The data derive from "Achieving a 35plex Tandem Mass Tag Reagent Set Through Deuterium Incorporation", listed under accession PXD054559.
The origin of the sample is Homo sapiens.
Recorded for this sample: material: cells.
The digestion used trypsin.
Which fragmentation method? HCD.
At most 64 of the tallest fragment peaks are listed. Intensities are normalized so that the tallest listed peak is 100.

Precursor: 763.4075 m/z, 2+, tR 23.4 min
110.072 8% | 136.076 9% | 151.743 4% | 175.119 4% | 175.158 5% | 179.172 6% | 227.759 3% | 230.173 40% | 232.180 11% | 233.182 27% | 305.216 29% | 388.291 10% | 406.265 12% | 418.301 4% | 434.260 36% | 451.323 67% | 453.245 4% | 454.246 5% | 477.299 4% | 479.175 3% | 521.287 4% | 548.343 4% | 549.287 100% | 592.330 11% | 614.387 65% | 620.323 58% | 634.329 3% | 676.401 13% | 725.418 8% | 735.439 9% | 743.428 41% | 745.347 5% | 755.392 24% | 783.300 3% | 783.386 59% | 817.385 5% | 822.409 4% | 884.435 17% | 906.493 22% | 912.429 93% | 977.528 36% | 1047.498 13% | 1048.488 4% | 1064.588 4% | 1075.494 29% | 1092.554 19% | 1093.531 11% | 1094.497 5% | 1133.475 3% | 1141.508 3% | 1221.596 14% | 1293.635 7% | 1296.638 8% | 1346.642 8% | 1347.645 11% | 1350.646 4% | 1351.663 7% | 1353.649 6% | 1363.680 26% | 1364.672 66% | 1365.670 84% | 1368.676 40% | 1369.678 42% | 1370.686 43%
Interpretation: [TMTpro]-EDAYEYK[TMTpro]
Reliability: 0.99
PTMs: a TMTpro tag on the N-terminus and a TMTpro tag on K7
Calculated mass: 1524.7957 Da
Share of listed intensity explained: 57%
Bonds covered: 6 of 6
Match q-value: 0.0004
Stretches of unproven order: none
Marked peaks:
136.076	immonium Y
305.216	tag ion
406.265	a1
434.260	b1
451.323	y1
479.175	internal DAYE
521.287	a2
549.287	b2
592.330	a3
614.387	y2
620.323	b3
725.418	y3-H2O
743.428	y3
755.392	a4
783.386	b4
884.435	a5
906.493	y4
912.429	b5
977.528	y5
1047.498	a6
1075.494	b6
1092.554	y6